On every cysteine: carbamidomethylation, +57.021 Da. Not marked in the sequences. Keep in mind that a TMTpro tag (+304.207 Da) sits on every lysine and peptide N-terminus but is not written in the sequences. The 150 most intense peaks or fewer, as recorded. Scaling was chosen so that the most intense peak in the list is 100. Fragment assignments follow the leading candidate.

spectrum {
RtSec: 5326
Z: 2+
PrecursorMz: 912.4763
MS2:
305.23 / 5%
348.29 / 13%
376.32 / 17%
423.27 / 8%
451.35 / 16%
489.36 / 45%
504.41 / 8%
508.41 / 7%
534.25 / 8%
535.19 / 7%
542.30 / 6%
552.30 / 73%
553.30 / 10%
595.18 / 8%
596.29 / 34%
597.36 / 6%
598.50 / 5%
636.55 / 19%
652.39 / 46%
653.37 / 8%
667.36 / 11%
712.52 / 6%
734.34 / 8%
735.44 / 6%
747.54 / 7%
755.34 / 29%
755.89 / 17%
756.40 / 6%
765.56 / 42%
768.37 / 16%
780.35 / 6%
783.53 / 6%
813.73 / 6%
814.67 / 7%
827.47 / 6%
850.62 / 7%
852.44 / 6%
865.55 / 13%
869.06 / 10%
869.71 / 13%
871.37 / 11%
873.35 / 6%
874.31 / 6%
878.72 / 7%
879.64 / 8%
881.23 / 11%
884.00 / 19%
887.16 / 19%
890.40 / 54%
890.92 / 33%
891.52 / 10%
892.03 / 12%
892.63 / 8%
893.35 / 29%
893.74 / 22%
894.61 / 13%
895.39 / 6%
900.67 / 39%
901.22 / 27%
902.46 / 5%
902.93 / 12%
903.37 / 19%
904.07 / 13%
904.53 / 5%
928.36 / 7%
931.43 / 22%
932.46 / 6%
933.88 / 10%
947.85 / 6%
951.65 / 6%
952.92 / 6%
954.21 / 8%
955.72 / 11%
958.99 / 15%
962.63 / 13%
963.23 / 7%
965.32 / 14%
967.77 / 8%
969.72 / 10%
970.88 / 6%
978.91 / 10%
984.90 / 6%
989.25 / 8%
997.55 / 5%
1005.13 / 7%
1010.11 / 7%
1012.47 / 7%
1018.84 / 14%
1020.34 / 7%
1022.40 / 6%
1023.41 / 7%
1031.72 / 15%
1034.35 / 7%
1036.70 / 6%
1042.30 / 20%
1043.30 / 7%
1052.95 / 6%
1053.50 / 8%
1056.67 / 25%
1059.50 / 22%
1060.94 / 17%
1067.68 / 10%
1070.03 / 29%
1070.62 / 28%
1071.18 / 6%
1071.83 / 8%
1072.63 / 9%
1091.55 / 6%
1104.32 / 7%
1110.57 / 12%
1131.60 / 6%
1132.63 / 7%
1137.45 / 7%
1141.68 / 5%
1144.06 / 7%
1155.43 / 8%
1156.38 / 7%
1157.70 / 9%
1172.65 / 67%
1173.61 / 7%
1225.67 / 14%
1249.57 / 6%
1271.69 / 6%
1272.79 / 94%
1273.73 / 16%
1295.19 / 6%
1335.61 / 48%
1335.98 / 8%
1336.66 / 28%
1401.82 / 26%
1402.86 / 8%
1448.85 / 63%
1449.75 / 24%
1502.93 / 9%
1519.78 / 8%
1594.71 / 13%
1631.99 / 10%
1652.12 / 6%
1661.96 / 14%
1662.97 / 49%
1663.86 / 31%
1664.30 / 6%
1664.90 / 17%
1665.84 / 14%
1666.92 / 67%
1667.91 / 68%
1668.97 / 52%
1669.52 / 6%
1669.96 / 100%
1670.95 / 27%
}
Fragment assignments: 423.27 y3 | 552.30 y4 | 667.36 y5 | 768.37 y6 | 931.43 y7 | 1059.50 y8 | 1172.65 y9 | 1335.61 y10 | 1448.85 y11 | 376.32 b1 | 489.36 b2 | 652.39 b3 | 765.56 b4 | 893.35 b5 | 1056.67 b6 | 1157.70 b7 | 1272.79 b8 | 1401.82 b9 | 1502.93 b10 | 305.23 y2-NH3 | 534.25 y4-H2O | 747.54 b4-H2O | 1631.99 b11-H2O | 348.29 a1 | 865.55 a5 | 903.37 precursor-H2O++ | 553.30 y4 isotope | 653.37 b3 isotope | 932.46 y7 isotope | 1173.61 y9 isotope | 1273.73 b8 isotope | 1402.86 b9 isotope | 1449.75 y11 isotope
Peptide matches:
- ALYLQYTDETFR: near certain
Formula: C78[13C]7H127N17[15N]2O25; Error: -2.5 ppm; Explained intensity: 34%; Bond coverage: 10 of 11; Order taken from the database: F11-R12

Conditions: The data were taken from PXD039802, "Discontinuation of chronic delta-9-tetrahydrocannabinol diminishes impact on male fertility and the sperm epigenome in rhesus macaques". Organism of origin: Macaca mulatta. Recorded for this sample: run type: fraction series; material: seminal fluid; mixed conditions: pre-THC, moderate THC, heavy THC and post-discontinuation samples plus pooled reference. The peptides result from digestion with trypsin. Source instrument: Orbitrap Fusion. MS2 resolution: low (0.5 m/z tolerance).